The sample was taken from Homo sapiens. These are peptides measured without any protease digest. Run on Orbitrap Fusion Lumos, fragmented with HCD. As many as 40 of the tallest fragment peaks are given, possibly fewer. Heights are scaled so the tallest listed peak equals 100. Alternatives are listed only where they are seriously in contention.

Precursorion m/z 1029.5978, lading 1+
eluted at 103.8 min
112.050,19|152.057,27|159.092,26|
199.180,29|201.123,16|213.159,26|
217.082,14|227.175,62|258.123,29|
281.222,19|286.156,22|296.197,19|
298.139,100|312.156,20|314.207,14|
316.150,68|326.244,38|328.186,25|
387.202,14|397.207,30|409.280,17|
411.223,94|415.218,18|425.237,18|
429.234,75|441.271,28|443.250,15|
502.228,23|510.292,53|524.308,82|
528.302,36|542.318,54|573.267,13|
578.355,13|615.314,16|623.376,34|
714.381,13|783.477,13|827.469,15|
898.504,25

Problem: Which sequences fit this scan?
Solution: ILVDTVWAL [very strong]

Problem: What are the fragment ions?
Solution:
298.139	internal VDT-H2O
524.308	b5-H2O
429.234	internal LVDT
316.150	internal VDT
227.175	b2
542.318	b5
326.244	b3
623.376	b6-H2O
199.180	a2
441.271	b4
159.092	immonium W
898.504	b8
328.186	internal LVD
502.228	internal DTVW
415.218	internal VDTV
827.469	b7
387.202	internal TVW

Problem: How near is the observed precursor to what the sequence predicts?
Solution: Referenced to the computed m/z of 1029.5979, the error is -0.1 ppm.

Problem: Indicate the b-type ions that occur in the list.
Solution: b2, b3, b4, b5, b7 and b8.

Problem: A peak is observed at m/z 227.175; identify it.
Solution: Peak at m/z 227.175, assigned b2: the first 2 residues (IL), charge 1+.